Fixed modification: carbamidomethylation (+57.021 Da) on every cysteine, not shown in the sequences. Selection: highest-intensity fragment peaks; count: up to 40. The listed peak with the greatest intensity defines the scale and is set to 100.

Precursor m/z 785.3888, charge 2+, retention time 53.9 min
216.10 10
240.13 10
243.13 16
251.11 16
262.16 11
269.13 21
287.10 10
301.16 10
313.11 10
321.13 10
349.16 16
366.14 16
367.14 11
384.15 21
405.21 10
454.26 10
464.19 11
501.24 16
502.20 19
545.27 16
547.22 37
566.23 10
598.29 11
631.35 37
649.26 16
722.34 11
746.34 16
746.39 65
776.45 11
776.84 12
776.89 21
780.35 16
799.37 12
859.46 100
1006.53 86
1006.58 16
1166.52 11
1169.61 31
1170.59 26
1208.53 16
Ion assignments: 631.35 -> y5, 746.39 -> y6 +D, 859.46 -> y7 +I, 1006.53 -> y8 +F, 1169.61 -> y9 +Y, 269.13 -> b3-H2O, 384.15 -> b4-NH3, 547.22 -> b5-NH3, 216.10 -> internal-TN
Plausible peptides: {"QGTNYFIDTNQLR": "90%"}
PTMs: none | Calculated monoisotopic mass: 1568.7583 Da | Precursor error: +3.0 ppm | Backbone bonds with an ion: 5 of 12 | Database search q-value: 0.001 | Order taken from the database: Q1-N4, T9-R13

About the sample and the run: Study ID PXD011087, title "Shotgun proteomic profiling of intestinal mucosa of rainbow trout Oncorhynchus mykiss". The sample material stems from Oncorhynchus mykiss. The digesting enzyme was trypsin. Acquired on TripleTOF 5600.